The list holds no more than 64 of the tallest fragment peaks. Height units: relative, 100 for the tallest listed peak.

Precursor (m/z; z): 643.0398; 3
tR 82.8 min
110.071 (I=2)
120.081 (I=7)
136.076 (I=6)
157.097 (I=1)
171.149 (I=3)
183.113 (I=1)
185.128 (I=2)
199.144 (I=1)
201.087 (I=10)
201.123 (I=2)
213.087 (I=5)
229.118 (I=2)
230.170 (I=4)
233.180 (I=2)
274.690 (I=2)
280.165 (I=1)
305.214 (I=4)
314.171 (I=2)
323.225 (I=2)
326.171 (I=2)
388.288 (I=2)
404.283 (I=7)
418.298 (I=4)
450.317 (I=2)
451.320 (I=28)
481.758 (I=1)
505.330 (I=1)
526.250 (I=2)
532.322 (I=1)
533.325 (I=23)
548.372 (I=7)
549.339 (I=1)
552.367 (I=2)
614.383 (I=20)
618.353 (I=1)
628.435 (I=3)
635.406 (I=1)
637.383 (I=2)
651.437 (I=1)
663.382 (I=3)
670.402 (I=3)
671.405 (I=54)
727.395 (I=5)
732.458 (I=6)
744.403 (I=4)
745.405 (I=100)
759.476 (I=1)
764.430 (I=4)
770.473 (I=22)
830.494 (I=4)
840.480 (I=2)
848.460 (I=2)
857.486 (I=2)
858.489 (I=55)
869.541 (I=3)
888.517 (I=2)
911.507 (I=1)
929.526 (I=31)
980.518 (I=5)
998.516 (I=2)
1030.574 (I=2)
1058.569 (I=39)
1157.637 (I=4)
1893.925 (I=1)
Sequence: [TMTpro]-VEPDLAEVVGYK[TMTpro]
How sure: very strong
PTMs: a TMTpro tag on the N-terminus and a TMTpro tag on K12 | Precursor error: +0.9 ppm | Cleavages seen: 10 of 11 | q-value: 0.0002 | Protein's organism: Rattus norvegicus | Neutral mass: 1926.098 Da
Explained peaks: 745.405 b4, 858.489 b5, 671.405 y3, 1058.569 b7, 929.526 b6, 451.320 y1, 533.325 b2, 770.473 y4, 614.383 y2, 201.087 internal-AE, 404.283 b1, 136.076 Y immonium, 727.395 b4-18, 213.087 internal-PD, 305.214 intact tag, 830.494 a5, 1157.637 b8, 171.149 internal-VV-28, 869.541 y5, 201.123 internal-DL-28, 1030.574 a7, 840.480 b5-18, 326.171 internal-PDL, 314.171 internal-LAE, 526.250 internal-PDLAE, 229.118 internal-DL, 185.128 internal-LA, 157.097 internal-VG, 199.144 internal-VV, 505.330 a2

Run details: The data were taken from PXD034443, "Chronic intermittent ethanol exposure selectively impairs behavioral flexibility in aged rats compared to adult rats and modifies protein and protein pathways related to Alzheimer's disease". Source organism: Rattus norvegicus. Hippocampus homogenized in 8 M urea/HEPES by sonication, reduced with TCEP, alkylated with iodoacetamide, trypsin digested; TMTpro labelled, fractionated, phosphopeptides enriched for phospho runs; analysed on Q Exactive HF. Recorded for this sample: material: hippocampus; time: young adult (8 weeks old at start); tmt mix: ethanol gavage and water gavage rats; fraction: 22. Enzyme: trypsin. Instrument of acquisition: Q Exactive HF.